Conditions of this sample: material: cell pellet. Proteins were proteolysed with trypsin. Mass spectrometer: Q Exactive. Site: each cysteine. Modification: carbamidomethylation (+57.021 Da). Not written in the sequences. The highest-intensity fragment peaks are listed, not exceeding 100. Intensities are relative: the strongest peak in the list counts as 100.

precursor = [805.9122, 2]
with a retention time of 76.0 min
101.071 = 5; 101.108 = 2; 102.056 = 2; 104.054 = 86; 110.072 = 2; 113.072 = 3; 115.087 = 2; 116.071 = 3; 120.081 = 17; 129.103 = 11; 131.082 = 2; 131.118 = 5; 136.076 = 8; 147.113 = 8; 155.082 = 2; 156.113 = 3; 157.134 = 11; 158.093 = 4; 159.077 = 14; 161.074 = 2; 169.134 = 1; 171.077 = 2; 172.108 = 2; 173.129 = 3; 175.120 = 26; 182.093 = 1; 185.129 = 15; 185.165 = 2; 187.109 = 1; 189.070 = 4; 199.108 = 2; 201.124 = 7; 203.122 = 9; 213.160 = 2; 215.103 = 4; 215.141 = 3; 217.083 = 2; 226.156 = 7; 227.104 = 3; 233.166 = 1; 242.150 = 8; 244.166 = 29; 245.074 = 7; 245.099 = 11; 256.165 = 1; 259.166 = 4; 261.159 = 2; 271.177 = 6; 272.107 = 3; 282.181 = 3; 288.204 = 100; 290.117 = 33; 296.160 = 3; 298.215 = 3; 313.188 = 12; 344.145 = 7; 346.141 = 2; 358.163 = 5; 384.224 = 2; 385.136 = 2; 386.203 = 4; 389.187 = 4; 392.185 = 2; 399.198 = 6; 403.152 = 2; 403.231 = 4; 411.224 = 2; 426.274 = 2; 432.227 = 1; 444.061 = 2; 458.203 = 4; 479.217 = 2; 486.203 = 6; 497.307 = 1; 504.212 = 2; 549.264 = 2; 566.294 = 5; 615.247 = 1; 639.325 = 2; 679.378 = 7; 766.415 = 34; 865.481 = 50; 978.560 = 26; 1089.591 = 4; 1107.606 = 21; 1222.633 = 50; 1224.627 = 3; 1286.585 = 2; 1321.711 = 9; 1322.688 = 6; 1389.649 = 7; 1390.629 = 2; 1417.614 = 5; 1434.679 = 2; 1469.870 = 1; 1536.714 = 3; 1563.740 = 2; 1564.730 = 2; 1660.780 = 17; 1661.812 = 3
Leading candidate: TGMVDEIVSLYDIR [secure, 99%]
Modified residues: none; Precursor mass error: +4.8 ppm; Intensity explained: 66%; Protein match: Glutaconyl-CoA decarboxylase subunit alpha (HMPREF9195_01433, A0AA87TER5); Protein positions: 534-547; Precursor neutral mass: 1609.810 Da; Order not fixed by the main ion series: T1-G2
Peak labels: 175.120: y1, 288.204: y2, 403.231: y3, 566.294: y4, 679.378: y5, 766.415: y6, 865.481: y7, 978.560: y8, 1107.606: y9, 1222.633: y10, 1321.711: y11, 159.077: b2, 290.117: b3, 389.187: b4, 504.212: b5, 158.093: y1-NH3, 271.177: y2-NH3, 386.203: y3-NH3, 549.264: y4-NH3, 1089.591: y9-H2O, 272.107: b3-H2O, 486.203: b5-H2O, 615.247: b6-H2O, 131.082: a2, 161.074: internal GM-CO, 173.129: internal SL-CO, 185.165: internal IV-CO, 187.109: internal VS, 189.070: internal GM, 201.124: internal SL, 213.160: internal IV, 215.103: internal VD, 344.145: internal VDE, 346.141: internal MVD, 358.163: internal DEI, 392.185: internal LYD, 479.217: internal SLYD, 102.056: immonium E, 104.054: immonium M, 136.076: immonium Y